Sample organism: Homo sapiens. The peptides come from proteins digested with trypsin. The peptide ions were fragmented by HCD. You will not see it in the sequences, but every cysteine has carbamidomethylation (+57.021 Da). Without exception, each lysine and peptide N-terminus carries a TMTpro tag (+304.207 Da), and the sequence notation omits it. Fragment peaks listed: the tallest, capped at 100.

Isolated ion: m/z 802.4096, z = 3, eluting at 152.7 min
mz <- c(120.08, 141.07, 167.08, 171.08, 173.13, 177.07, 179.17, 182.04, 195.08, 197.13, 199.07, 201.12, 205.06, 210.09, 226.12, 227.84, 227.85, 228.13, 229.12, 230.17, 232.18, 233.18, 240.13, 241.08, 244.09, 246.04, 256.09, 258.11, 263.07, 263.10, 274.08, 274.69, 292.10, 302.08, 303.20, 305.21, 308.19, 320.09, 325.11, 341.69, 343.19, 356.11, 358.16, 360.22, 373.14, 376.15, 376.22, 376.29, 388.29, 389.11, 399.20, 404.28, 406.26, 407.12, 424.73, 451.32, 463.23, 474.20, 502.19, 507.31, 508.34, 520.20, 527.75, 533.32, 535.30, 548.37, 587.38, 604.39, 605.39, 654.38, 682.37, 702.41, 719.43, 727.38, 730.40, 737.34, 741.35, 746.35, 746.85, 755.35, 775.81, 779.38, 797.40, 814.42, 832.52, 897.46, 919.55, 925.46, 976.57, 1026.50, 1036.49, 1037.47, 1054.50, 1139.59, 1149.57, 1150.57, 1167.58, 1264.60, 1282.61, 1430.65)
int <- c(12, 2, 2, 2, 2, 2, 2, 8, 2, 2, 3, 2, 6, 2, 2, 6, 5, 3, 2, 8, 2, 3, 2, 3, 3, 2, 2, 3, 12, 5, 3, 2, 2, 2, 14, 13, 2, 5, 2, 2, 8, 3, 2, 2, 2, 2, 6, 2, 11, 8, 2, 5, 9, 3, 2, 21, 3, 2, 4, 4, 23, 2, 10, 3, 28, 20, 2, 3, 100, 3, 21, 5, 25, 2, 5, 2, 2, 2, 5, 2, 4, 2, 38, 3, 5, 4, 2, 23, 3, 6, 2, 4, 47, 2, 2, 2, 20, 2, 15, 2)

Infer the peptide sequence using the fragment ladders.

With m/z 802.4096 and charge 3+, the precursor has a neutral mass of 2404.207 Da.

For the y series, read from the C-terminus and start from water plus a proton (19.018):
y1 451.32: +432.30 = K(+304.21)
y2 508.34: +57.02 = G
y3 605.39: +97.05 = P
y4 719.43: +114.04 = N
y5 832.52: +113.09 = L/I
y6 919.55: +87.03 = S
y7 976.57: +57.02 = G
The whole peptide (MH+) lies 1428.64 above the last y ion, matching unidentified residues

Start at 1.007 (a proton) and follow the b series from the N-terminus:
b1 406.26: +405.25 = T with the terminal +304.21
b2 535.30: +129.04 = E
b3 682.37: +147.07 = F
b4 797.40: +115.03 = D
b5 925.46: +128.06 = Q
b6 1054.50: +129.04 = E
b7 1167.58: +113.08 = L/I
b8 1282.61: +115.03 = D

Given the precursor mass, the b ion at 1282.61 and the y ion at 976.57 break bonds that are 147.04 apart: M(+15.99)

The peptide TEFDQEIDM(+15.99)GSLNPGK is the match, with a theoretical mass of 2404.208 Da. Caveat: nothing in these steps tells L from I.

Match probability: 0.99
Labelled peaks: 605.39 (y3), 1054.50 (b6), 797.40 (b4), 535.30 (b2), 719.43 (y4), 508.34 (y2), 925.46 (b5), 451.32 (y1), 682.37 (b3), 1167.58 (b7), 1282.61 (b8), 303.20 (y3^2), 305.21 (tag ion), 120.08 (imm F), 263.07 (int DM(+15.99)), 406.26 (b1), 205.06 (int M(+15.99)G), 1026.50 (a6), 832.52 (y5), 320.09 (int DM(+15.99)G), 702.41 (y4-NH3), 263.10 (int FD), 897.46 (a5), 1037.47 (b6-NH3), 507.31 (a2), 274.08 (int M(+15.99)GS-H2O), 407.12 (int DM(+15.99)GS), 654.38 (a3), 258.11 (int QE), 244.09 (int DQ), 976.57 (y7), 228.13 (int LN), 292.10 (int M(+15.99)GS), 587.38 (y3-H2O), 1036.49 (b6-H2O), 1139.59 (a7), 173.13 (int SL-CO), 1150.57 (b7-H2O isotope), 1264.60 (b8-H2O), 779.38 (b4-H2O), 376.15 (int IDM(+15.99)), 358.16 (int EID), 360.22 (y4^2), 1149.57 (b7-H2O), 229.12 (int ID), 520.20 (int EFDQ), 919.55 (y6), 177.07 (int M(+15.99)G-CO), 201.12 (int SL), 373.14 (int DQE)